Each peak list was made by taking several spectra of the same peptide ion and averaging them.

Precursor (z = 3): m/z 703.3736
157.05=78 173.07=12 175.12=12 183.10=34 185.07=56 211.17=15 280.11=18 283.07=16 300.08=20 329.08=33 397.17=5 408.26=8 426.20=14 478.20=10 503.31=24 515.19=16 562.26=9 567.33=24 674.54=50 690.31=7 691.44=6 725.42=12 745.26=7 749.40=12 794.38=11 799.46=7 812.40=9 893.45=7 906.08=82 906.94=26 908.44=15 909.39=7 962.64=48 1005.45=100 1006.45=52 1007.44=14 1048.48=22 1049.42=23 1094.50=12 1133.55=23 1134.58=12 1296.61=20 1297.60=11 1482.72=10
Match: SPLSQLWYKPDTLFSTPK
Certainty: confident
Formula: C100H150N22O28
Matched intensity: 66%
Bonds covered: 10 of 17
Residues whose order the peaks leave open: S4-L6, T12-S15, T16-K18
Assigned peaks:
157.05=78(a2+) 173.07=12(y3++) 175.12=12(none) 183.10=34(none) 185.07=56(b2+) 211.17=15(none) 280.11=18(b3-H2O+) 283.07=16(none) 300.08=20(none) 329.08=33(none) 397.17=5(y7++) 408.26=8(none) 426.20=14(none) 478.20=10(none) 503.31=24(y9++) 515.19=16(none) 562.26=9(y5-NH3+) 567.33=24(y10++) 674.54=50(y17+++) 690.31=7(none) 691.44=6(none) 725.42=12(none) 745.26=7(none) 749.40=12(none) 794.38=11(b7-H2O+) 799.46=7(none) 812.40=9(b7+) 893.45=7(none) 906.08=82(y15++) 906.94=26(none) 908.44=15(y8+) 909.39=7(y8+ isotope) 962.64=48(y16++) 1005.45=100(y9+) 1006.45=52(y9+ isotope) 1007.44=14(none) 1048.48=22(none) 1049.42=23(none) 1094.50=12(none) 1133.55=23(y10+) 1134.58=12(y10+ isotope) 1296.61=20(y11+) 1297.60=11(none) 1482.72=10(y12+)

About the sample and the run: This one is from Zea mays. The technique used to fragment the peptides was HCD. Fragment masses are of low resolution, good to about 0.5 m/z.